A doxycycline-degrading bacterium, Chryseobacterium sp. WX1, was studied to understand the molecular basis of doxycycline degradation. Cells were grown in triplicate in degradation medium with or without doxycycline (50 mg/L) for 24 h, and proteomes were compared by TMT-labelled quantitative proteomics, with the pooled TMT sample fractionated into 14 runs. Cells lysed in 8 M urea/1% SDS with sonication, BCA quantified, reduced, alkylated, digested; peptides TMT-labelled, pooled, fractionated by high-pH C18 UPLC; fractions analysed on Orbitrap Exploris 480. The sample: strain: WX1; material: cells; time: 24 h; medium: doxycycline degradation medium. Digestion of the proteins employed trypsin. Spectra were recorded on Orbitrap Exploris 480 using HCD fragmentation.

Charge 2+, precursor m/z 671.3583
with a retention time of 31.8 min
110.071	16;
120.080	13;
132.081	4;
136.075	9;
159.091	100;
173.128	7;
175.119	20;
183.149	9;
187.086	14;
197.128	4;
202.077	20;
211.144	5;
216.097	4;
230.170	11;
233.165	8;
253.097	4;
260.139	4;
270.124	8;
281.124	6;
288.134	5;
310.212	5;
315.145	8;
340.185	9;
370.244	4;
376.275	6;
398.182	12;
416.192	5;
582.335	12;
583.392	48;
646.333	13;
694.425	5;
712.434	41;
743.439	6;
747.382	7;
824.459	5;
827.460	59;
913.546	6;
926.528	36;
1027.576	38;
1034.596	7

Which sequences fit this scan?
1. GAWTVDEPVLVR (confidence 0.99)

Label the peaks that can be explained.
159.091 = immonium W, 175.119 = y1, 197.128 = PV internal, 260.139 = WT-CO internal, 270.124 = WT-H2O internal, 288.134 = WT internal, 310.212 = PVL internal, 315.145 = b3, 370.244 = y3-NH3, 398.182 = b4-H2O, 416.192 = b4, 583.392 = y5, 694.425 = y6-H2O, 712.434 = y6, 827.460 = y7, 926.528 = y8, 1027.576 = y9

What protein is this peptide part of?
3,4-dihydroxy-2-butanone 4-phosphate synthase (ribB, A0A1Z3W4F4, Chryseobacterium indologenes), residues 245 to 256.